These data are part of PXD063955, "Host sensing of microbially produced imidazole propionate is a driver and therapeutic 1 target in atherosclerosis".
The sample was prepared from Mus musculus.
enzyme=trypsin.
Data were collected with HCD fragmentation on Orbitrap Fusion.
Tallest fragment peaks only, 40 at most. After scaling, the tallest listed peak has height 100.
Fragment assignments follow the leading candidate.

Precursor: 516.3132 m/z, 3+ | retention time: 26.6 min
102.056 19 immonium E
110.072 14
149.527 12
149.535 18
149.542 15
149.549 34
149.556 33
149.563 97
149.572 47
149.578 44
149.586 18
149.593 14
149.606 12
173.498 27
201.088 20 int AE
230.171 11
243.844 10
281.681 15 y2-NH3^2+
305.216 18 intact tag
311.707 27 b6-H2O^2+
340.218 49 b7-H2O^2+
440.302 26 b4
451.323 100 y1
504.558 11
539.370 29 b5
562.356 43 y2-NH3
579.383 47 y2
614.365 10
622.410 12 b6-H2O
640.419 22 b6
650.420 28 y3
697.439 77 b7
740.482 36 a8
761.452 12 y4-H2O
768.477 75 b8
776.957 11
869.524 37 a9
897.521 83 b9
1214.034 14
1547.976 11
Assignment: RIVAVTGAEAQK(tmtpro)
Confidence in the match: 99%
Theoretical neutral mass: 1545.9163 Da | Precursor mass error: +0.9 ppm | From protein: Alanine--tRNA ligase, cytoplasmic (Aars1, Q8BGQ7) | Protein's organism: Mus musculus